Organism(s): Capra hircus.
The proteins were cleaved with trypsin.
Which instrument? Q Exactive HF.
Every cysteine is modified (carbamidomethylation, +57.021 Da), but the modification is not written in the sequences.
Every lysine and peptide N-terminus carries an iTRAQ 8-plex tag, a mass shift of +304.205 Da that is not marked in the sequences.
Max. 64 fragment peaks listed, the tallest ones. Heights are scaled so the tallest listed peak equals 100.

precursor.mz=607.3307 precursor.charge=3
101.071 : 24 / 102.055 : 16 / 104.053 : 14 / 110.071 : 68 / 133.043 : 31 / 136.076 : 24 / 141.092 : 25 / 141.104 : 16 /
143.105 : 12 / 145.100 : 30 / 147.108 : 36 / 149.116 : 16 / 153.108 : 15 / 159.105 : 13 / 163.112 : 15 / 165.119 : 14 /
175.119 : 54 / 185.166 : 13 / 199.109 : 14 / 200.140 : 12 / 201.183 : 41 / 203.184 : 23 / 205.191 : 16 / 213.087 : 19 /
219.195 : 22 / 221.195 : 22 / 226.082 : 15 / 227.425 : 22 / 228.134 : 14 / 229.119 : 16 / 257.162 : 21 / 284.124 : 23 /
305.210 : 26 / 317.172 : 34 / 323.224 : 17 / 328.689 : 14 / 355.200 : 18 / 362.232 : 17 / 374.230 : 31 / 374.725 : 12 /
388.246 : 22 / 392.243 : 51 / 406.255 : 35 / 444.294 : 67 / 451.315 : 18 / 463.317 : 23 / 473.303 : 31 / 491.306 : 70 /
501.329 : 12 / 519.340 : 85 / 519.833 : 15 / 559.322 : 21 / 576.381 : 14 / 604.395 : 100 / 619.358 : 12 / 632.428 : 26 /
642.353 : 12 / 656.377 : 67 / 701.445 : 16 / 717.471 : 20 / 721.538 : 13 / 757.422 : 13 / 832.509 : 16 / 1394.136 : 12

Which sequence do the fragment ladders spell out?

Charge 3+ and m/z 607.3307 put the neutral mass of the precursor at 1818.970 Da.

Reading the y ions from the C-terminus, with water plus a proton (19.018) as the start:
y1 175.119: +156.101 = R
y 444.294: +269.175 = possibly L/I + R
y 559.322: +115.028 = D
y 656.377: +97.055 = P
y 757.422: +101.045 = T
Step from the final y ion to the whole peptide (MH+): 1062.56 = a stretch that the mass alone does not identify

b series | from N-terminus | start H+ (1.007):
b1 392.243: +391.236 = S with the terminal +304.21
b2 491.306: +99.063 = V
b3 604.395: +113.089 = L/I
b4 717.471: +113.076 = L/I
b5 832.509: +115.038 = D

Given the precursor mass, the b ion at 832.509 and the y ion at 757.422 break bonds that are 231.05 apart: possibly A + C(+57.02)

Putting the steps together: SVLLD(231.05 Da)TPD(269.175 Da)R. This is not a full sequence. Any L could be I.

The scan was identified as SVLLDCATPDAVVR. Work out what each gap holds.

C(+57.02)A accounts for the 231.05 gap (calc. 231.068).
AVV accounts for the 269.175 gap (calc. 269.174).
Its calculated mass is 1818.982 Da, and the precursor gives 1818.970.

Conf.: near certain
Assignments:
| m/z | ion |
|---|---|
| 175.119 | y1 +R |
| 444.294 | y4 +AVV |
| 559.322 | y5 +D |
| 656.377 | y6 +P |
| 328.689 | y6²⁺ |
| 757.422 | y7 +T |
| 392.243 | b1 +S |
| 491.306 | b2 +V |
| 604.395 | b3 +L |
| 717.471 | b4 +L |
| 832.509 | b5 +D |
| 257.162 | y2-NH3 |
| 473.303 | b2-H2O |
| 463.317 | a2 |
| 284.124 | int. PDA |
| 133.043 | C(cam) immonium |
| 305.210 | tag ion |